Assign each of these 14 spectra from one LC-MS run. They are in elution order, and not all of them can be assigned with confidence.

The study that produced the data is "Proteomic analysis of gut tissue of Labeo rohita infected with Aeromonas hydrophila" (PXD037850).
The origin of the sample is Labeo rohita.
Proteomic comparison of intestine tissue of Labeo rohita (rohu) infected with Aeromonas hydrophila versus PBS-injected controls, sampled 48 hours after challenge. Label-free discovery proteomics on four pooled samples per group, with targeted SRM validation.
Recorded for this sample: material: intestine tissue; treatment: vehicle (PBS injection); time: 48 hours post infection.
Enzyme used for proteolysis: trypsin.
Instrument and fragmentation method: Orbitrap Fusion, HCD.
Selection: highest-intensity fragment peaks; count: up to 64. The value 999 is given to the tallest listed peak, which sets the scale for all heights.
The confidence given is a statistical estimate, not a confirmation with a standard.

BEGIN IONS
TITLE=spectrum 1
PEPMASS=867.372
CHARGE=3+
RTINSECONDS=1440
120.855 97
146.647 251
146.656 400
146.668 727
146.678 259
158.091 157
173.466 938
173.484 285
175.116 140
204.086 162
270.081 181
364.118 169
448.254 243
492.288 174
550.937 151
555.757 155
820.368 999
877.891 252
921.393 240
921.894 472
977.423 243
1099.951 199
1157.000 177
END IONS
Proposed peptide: NASQDNQSDPNEQGHQNTADSVSR picked at isotope +1 90%
Mods: none; Intensity explained: 38%; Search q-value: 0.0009
Assignments:
a2	158.09
y1	175.12
y4	448.25
y15^2	820.37
y16^2	877.89
y17^2	921.39
y17^2 13C	921.89
y20^2	1099.95

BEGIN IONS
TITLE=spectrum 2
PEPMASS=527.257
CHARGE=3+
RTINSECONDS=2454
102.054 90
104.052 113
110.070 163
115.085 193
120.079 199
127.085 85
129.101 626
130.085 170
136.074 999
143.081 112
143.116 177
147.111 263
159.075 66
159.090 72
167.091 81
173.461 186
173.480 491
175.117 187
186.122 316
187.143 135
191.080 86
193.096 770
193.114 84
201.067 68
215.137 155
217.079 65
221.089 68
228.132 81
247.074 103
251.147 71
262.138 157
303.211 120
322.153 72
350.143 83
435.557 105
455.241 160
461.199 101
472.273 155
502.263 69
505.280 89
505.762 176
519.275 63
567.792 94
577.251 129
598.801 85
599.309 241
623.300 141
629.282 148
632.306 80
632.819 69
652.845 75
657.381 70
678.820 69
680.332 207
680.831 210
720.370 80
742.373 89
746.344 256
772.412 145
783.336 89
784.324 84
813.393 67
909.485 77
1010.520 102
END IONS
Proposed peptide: GYYWTHN[+0.9840]GKPIDK 99%
Mods: deamidation on N7; Intensity explained: 45%; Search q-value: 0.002
Assignments:
imm H	110.07
y1-H2O	129.10
y1-NH3	130.09
imm Y	136.07
y1	147.11
imm W	159.09
a2	193.10
b2	221.09
y2	262.14
y8^2	455.24
y4	472.27
y9^2	505.76
y10^2	598.80
y6	657.38
y11^2	680.33
y11^2 13C	680.83
y7	772.41
y9	1010.52

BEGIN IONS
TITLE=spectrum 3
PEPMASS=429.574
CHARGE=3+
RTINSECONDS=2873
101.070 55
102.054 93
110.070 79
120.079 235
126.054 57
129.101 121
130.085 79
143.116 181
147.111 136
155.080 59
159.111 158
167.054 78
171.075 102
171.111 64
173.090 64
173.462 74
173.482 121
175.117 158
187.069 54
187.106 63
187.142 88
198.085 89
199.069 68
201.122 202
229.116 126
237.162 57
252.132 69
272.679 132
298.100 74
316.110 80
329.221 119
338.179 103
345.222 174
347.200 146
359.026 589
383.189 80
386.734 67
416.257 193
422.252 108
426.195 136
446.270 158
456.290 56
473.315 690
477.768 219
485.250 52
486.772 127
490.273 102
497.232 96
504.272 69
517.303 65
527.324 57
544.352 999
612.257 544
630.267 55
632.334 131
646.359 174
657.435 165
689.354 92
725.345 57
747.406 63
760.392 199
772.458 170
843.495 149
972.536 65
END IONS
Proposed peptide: unknown

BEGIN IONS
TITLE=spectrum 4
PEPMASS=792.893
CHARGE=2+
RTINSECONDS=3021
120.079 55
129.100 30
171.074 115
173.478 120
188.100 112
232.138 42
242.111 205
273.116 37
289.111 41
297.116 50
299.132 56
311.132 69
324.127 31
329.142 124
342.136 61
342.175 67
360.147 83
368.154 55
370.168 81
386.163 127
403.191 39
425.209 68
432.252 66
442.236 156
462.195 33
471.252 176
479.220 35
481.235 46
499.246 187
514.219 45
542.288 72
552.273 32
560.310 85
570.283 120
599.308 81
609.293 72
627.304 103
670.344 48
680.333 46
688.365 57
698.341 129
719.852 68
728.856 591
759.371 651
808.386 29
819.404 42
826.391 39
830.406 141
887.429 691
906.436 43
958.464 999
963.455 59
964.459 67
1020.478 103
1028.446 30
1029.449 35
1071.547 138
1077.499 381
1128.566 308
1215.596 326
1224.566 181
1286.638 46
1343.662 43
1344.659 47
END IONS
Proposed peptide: GAP[+15.9949]GASGIAGAP[+15.9949]GFP[+15.9949]GPR 70%; else something else 30%
Assignments:
imm F	120.08
internal P[+15.9949]G	171.07
b3	242.11
internal GASG	273.12
b4	299.13
internal P[+15.9949]GAS	329.14
a5	342.18
b5	370.17
internal P[+15.9949]GASG	386.16
y4-NH3	425.21
y4	442.24
internal P[+15.9949]GASGI	499.25
b7	514.22
a8	599.31
b8-H2O	609.29
b8	627.30
a9	670.34
b9-H2O	680.33
b9	698.34
y16-H2O^2	719.85
y16^2	728.86
y7	759.37
b11-H2O	808.39
b11	826.39
y8	830.41
y9	887.43
y10	958.46
y11	1071.55
y12	1128.57
y13	1215.60
y14	1286.64
y15	1343.66
y15 13C	1344.66

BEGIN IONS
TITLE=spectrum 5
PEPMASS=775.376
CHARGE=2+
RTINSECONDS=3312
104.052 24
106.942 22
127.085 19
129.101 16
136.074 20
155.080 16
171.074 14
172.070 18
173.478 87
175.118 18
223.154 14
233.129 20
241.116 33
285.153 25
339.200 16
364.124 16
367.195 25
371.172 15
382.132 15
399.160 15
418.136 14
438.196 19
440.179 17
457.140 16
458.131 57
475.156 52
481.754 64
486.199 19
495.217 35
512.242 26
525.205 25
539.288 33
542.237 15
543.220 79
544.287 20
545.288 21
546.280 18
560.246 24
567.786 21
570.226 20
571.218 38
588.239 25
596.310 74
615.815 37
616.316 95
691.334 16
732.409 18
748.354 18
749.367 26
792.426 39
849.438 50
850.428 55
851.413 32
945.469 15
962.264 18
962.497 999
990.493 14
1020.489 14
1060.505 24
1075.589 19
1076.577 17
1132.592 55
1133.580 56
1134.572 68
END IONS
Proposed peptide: DGMNGLP[+15.9949]GPVGPP[+15.9949]GPR 35%; else something else 65%
Assignments:
imm M	104.05
internal GP-CO	127.09
internal GP	155.08
internal P[+15.9949]G	171.07
internal NG	172.07
y1	175.12
internal NGL	285.15
internal P[+15.9949]GPV	367.20
b4	418.14
b5-NH3	458.13
b5	475.16
y10^2	481.75
y5	539.29
a6	560.25
b6-H2O	570.23
b6-NH3	571.22
b6	588.24
y6	596.31
y8	792.43
y10-NH3	945.47
y10	962.50
y11	1075.59
y12	1132.59

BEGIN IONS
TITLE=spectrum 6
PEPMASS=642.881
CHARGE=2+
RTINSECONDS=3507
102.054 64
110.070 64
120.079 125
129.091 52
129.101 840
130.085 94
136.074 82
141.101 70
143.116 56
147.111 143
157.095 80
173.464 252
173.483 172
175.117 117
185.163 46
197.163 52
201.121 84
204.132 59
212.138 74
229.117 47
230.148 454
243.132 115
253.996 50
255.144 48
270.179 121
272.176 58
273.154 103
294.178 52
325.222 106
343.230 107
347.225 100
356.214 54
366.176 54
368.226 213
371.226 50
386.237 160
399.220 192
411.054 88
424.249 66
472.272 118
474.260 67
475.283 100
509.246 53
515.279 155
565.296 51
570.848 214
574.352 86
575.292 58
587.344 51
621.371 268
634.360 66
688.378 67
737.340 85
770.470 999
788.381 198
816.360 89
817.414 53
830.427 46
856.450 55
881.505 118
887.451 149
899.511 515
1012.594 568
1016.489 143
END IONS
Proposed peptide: [+43.0058]-TKLEPVVQSLK 90%
Mods: carbamylation on the N-terminus; Intensity explained: 54%
Assignments:
imm E	102.05
y1-H2O	129.10
y1-NH3	130.09
y1	147.11
internal SL	201.12
internal LE	243.13
b2-H2O	255.14
b2	273.15
y3	347.23
b3-H2O	368.23
internal KLE	371.23
b3	386.24
internal PVVQ	424.25
y4	475.28
b4	515.28
y10^2	570.85
y5	574.35
p-NH3^2	634.36
y7	770.47
y8-H2O	881.51
y8	899.51
y9	1012.59

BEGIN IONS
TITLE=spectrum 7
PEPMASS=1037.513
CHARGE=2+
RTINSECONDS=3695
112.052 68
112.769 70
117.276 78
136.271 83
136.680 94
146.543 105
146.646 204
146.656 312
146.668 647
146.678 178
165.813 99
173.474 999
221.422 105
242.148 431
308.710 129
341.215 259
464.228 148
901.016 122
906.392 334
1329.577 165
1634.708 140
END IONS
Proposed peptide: LQVVSFAGDHLPESESTEK picked at isotope +1 60%; else something else 40%
Assignments:
b2	242.15
b3	341.22
y4	464.23
y8	906.39

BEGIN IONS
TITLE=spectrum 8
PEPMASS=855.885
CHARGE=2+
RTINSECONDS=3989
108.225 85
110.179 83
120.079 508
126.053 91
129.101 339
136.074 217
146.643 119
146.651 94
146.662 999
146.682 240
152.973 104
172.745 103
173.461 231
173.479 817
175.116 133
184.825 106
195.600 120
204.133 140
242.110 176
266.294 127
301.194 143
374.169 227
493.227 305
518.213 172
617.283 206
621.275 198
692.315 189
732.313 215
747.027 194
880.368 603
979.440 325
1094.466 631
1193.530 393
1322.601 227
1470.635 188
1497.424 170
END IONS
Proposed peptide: [+57.0215]-SPFEVDVGMAQGDSSK 70%; else something else 30%
Assignments:
imm F	120.08
y1-H2O	129.10
b2	242.11
internal PFE	374.17
y5	493.23
b4	518.21
b5	617.28
y6	621.28
y7	692.32
b6	732.31
y9	880.37
y10	979.44
y11	1094.47
y12	1193.53

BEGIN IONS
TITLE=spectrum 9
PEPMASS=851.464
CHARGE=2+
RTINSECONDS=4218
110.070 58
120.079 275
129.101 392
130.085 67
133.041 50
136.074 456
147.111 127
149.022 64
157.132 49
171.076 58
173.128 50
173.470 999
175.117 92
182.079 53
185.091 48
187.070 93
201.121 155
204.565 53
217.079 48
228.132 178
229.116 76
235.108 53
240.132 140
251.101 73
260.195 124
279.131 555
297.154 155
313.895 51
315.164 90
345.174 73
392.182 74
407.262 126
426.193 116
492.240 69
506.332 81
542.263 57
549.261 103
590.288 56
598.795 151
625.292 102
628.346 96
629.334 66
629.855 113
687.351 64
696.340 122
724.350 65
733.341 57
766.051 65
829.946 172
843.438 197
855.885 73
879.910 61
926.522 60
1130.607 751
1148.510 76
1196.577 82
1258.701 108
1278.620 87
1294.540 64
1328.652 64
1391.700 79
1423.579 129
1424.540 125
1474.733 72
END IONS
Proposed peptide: [+43.0058]-ALSEKPENANVVFLK 80%; else something else 20%
Assignments:
imm F	120.08
y1-H2O	129.10
y1-NH3	130.09
y1	147.11
b2	228.13
y2	260.20
b3-H2O	297.15
b3	315.16
internal SEK	345.17
y3	407.26
b4-H2O	426.19
b9^2	492.24
y4	506.33
b10^2	549.26
b11-NH3^2	590.29
b11^2	598.80
internal PENANV	625.29
y11^2	629.86
y10	1130.61
b11	1196.58
y11	1258.70
b12-NH3	1278.62

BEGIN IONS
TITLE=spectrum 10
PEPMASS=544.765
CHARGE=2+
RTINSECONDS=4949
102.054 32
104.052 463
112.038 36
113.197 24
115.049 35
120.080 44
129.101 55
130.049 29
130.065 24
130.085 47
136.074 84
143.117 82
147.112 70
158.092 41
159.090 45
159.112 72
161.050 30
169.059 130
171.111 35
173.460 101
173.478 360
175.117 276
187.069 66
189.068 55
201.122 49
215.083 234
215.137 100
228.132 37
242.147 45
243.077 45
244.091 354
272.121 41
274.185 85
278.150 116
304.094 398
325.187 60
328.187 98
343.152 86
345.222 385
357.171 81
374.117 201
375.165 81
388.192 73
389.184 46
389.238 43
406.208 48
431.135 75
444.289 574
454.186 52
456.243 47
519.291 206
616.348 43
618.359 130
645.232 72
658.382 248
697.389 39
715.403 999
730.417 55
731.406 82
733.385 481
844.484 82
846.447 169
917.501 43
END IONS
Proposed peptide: C[+39.9949]VMGDVVAVR 75%; else something else 25%
Assignments:
imm M	104.05
internal VA-CO	143.12
y1-NH3	158.09
internal VA	171.11
y1	175.12
internal MG	189.07
a2	215.08
b2	243.08
internal GDV	272.12
y2	274.19
internal MGD	304.09
y3	345.22
b3	374.12
b4	431.14
y4	444.29
b6	645.23
y6	658.38
y7-H2O	697.39
y7	715.40
y8	846.45

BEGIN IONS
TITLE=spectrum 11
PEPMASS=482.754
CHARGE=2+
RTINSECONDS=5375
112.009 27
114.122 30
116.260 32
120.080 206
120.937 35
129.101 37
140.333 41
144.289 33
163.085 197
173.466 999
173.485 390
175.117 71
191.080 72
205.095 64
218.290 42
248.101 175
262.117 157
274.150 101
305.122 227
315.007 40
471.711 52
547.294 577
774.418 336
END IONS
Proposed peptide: [+43.0058]-FGGLPFQR 90%
Mods: carbamylation on the N-terminus; Intensity explained: 50%; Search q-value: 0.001
Assignments:
imm F	120.08
a1	163.09
y1	175.12
b1	191.08
b2	248.10
y4^2	274.15
b3	305.12
y4	547.29
y7	774.42

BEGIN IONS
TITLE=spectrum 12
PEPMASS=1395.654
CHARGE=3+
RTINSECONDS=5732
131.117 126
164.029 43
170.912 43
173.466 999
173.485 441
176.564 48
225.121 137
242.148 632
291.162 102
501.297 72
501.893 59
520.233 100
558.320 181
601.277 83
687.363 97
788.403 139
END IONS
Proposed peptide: LQYDPSTSLDILNN[+0.9840]GHSFQVTFADNDDSSTLTEGPISGK 40%; else LQYDPSTSLDILNNGHSFQVTFADN[+0.9840]DDSSTLTEGPISGK 10%; else LQYDPSTSLDILN[+0.9840]NGHSFQVTFADNDDSSTLTEGPISGK 5%; else something else 45%
Assignments, assuming the first:
b2-NH3	225.12
b2	242.15
y3	291.16
y5	501.30
b4	520.23
y6	558.32
internal PSTSLD	601.28
y7	687.36
y8	788.40

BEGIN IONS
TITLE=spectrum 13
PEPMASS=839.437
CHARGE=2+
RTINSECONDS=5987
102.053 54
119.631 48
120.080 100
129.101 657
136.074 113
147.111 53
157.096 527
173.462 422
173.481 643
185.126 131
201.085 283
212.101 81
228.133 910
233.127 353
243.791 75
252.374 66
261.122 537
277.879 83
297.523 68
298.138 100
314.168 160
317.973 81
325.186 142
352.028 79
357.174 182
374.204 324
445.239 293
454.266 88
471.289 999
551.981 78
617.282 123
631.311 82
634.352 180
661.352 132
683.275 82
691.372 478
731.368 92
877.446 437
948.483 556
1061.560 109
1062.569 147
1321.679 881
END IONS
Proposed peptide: [+43.0058]-IAEPYIAWGYPNLK 90%
Mods: carbamylation on the N-terminus; Intensity explained: 79%; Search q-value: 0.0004
Assignments:
imm E	102.05
a1	129.10
imm Y	136.07
y1	147.11
b1	157.10
internal IA	185.13
internal AE	201.09
internal PN	212.10
b2	228.13
internal PY-CO	233.13
internal PY	261.12
internal AEP	298.14
internal PNL	325.19
b3	357.17
internal PYI	374.20
internal PYIA	445.24
y4-NH3	454.27
y4	471.29
b5	617.28
y5	634.35
y11^2	661.35
y6	691.37
y7	877.45
y8	948.48
y9	1061.56
y11	1321.68

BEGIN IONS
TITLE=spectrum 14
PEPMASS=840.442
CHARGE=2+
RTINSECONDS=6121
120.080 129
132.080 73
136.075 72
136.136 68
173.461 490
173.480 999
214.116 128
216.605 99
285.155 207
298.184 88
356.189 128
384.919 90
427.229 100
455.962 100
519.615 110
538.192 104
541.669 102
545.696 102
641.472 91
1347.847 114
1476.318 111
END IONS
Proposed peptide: [+43.0058]-GIAAAIEQNLEPWPK 40%; else something else 60%
Assignments:
b2	214.12
b3	285.16
b4	356.19
b5	427.23